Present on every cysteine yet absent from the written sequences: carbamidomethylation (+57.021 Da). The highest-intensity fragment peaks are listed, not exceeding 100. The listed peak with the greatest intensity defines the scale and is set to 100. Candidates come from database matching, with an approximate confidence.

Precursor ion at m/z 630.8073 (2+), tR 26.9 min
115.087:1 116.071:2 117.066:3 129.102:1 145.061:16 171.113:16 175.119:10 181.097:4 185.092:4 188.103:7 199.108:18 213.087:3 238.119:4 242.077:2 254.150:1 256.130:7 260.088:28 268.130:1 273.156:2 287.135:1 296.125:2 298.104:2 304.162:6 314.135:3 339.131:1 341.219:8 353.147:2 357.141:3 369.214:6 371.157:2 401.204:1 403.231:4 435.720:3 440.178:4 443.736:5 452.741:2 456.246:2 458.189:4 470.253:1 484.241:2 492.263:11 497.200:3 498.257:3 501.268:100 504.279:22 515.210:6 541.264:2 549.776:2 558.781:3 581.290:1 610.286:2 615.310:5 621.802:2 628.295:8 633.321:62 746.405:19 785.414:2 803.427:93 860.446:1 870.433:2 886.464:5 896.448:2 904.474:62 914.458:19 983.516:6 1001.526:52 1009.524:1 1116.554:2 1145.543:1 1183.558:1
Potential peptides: {"SGDPTGIETVER": "very high"}
Modified residues: none | Precursor mass error: +0.5 ppm | Share of listed intensity explained: 91% | Bonds covered: 10 of 11 | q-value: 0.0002 | Order not shown by the fragments: S1-G2
Labelled peaks:
m/z 501.27: y9(2+)
m/z 803.43: y7
m/z 904.47: y8
m/z 633.32: y5
m/z 1001.53: y9
m/z 260.09: b3
m/z 504.28: y4
m/z 746.41: y6
m/z 199.11: PT internal
m/z 145.06: b2
m/z 171.11: GI internal
m/z 492.26: y9-H2O(2+)
m/z 175.12: y1
m/z 628.30: b7
m/z 256.13: PTG internal
m/z 369.21: PTGI internal
m/z 515.21: b6
m/z 983.52: y9-H2O
m/z 304.16: y2
m/z 886.46: y8-H2O
m/z 443.74: y8-H2O(2+)
m/z 615.31: y5-H2O
m/z 181.10: PT-H2O internal
m/z 403.23: y3
m/z 185.09: DP-CO internal
m/z 458.19: b5
m/z 238.12: PTG-H2O internal
m/z 440.18: b5-H2O
m/z 357.14: b4
m/z 314.14: DPT internal
m/z 558.78: y10(2+)
m/z 497.20: b6-H2O
m/z 117.07: a2
m/z 213.09: DP internal
m/z 498.26: PTGIE internal
m/z 452.74: y8(2+)
m/z 371.16: GDPT internal
m/z 549.78: y10-H2O(2+)
m/z 296.13: DPT-H2O internal
m/z 1116.55: y10
m/z 621.80: p-H2O(2+)
m/z 610.29: b7-H2O
m/z 242.08: b3-H2O
m/z 785.41: y7-H2O
m/z 287.14: y2-NH3
m/z 339.13: b4-H2O
m/z 401.20: TGIE internal

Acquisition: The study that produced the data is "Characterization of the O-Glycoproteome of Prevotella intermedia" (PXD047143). Source organism: Prevotella intermedia ATCC 25611 = DSM 20706. The sample: strain: ATCC 25611. Cleavage enzyme: trypsin. Acquisition instrument: Orbitrap Fusion Lumos.